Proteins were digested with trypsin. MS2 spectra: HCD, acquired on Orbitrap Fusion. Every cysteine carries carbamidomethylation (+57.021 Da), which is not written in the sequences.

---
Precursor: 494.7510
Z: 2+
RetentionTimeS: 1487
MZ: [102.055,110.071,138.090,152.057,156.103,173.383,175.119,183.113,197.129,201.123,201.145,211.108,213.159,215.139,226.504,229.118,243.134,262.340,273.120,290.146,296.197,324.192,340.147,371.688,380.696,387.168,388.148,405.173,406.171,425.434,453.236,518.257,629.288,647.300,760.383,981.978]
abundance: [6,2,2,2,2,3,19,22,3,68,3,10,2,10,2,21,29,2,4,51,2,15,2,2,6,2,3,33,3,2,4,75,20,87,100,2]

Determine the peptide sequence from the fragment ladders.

Precursor (2+) at m/z 494.7510: neutral mass 987.487 Da.

Beginning at water plus a proton (19.018), read the y ions from the C-terminus:
y1 175.119: +156.101 = R
y2 290.146: +115.027 = D
y3 405.173: +115.027 = D
y4 518.257: +113.084 = L/I
y5 647.300: +129.043 = E
y6 760.383: +113.083 = L/I
Beyond the last y ion, up to the whole peptide (MH+): 228.11 = a mass that would fit D + L/I, or E + V, or M + P

That gives [228.11 Da]LELDDR; these steps do not settle the rest. Each L may be isoleucine.

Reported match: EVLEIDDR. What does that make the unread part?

- EV: calculated 228.111, observed 228.11
Total: 987.487 Da calculated, 987.487 Da from the precursor.

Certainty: 0.99
Fragment ions: 175.12 y1; 290.15 y2; 405.17 y3; 518.26 y4; 647.30 y5; 760.38 y6; 380.70 y6++; 229.12 b2; 273.12 y2-NH3; 388.15 y3-NH3; 629.29 y5-H2O; 371.69 y6-H2O++; 211.11 b2-H2O; 324.19 b3-H2O; 453.24 b4-H2O; 102.06 a1; 201.12 a2; 213.16 int VL; 215.14 int LE-CO; 243.13 int LE